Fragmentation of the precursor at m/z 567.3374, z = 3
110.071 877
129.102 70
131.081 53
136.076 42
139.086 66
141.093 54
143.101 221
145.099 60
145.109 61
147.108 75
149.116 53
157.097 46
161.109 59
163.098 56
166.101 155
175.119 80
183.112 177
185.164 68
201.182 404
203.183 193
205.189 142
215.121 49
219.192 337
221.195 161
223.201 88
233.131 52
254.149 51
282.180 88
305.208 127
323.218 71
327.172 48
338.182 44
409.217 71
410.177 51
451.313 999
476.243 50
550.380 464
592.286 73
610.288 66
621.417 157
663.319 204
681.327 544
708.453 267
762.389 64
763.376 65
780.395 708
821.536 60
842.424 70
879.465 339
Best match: LSHANSAVVLSAVK(+304.21)
Conf.: 0.99
Also possible: none found
Calculated mass: 1698.9935 Da | Intensity explained: 64% | Bonds covered: 10 of 13 | Neutral mass: 1698.990 Da
Fragment assignments:
mz,ion
110.071,immonium H
183.112,b2-18
305.208,intact tag
338.182,b3
409.217,b4
410.177,SHAN internal
451.313,y1
550.380,y2
592.286,b6-18
610.288,b6
621.417,y3
663.319,b7-18
681.327,b7
708.453,y4
762.389,b8-18
763.376,b8-17
780.395,b8
821.536,y5
879.465,b9

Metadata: The proteins underwent trypsin digestion. The instrument used was Q Exactive.